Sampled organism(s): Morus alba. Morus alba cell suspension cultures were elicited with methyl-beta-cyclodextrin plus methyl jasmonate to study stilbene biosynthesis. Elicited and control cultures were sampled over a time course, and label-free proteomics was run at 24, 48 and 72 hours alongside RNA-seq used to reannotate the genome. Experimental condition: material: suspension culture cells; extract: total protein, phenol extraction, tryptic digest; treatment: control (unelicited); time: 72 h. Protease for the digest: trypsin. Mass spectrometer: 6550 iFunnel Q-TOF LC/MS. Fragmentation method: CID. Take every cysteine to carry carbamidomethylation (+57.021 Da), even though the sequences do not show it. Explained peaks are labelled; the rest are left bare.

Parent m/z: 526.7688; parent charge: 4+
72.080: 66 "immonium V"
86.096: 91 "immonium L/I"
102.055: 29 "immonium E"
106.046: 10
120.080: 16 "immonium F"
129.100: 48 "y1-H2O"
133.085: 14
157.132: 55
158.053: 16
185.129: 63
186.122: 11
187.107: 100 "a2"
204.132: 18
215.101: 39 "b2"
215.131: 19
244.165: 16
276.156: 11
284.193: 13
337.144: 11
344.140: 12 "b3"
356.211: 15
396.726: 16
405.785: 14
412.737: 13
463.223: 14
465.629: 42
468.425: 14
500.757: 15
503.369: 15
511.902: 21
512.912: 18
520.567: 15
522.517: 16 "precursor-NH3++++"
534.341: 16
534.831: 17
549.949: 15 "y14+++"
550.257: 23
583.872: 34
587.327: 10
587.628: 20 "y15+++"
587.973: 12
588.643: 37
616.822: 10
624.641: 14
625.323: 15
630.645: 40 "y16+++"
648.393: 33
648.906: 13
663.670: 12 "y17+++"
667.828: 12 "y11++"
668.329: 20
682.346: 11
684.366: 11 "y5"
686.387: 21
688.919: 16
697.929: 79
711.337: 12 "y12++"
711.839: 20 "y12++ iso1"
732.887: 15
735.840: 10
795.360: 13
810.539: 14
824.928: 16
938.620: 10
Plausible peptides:
1. DVELLISHGMTHSFYLNK, probability 90%
Modified residues: none; Chemical formula: C95H146N24O28S; Theoretical neutral mass: 2103.0459 Da